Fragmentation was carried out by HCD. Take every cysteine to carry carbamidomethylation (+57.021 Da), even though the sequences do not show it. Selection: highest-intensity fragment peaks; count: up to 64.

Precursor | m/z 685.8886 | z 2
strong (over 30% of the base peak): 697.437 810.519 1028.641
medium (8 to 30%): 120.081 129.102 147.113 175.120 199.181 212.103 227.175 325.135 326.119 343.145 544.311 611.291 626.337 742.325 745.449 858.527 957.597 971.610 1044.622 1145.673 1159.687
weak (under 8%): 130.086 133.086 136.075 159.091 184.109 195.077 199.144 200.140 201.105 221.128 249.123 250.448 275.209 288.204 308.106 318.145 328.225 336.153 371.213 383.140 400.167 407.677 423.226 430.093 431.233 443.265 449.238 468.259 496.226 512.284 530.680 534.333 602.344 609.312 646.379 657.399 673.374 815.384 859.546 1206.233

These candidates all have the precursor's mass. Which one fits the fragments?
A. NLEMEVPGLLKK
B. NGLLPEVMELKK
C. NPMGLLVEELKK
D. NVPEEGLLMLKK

It is C, NPMGLLVEELKK.

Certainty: confident
Identified fragments:
y1	147.113
y2	275.209
y5	646.379
y6	745.449
y7	858.527
y8	971.610
y9	1028.641
y10	1159.687
b2	212.103
b3	343.145
b4	400.167
b6	626.337
y1-H2O	129.102
y1-NH3	130.086
b2-NH3	195.077
b3-H2O	325.135
b3-NH3	326.119
b4-NH3	383.140
b5-NH3	496.226
b6-NH3	609.312
a2	184.109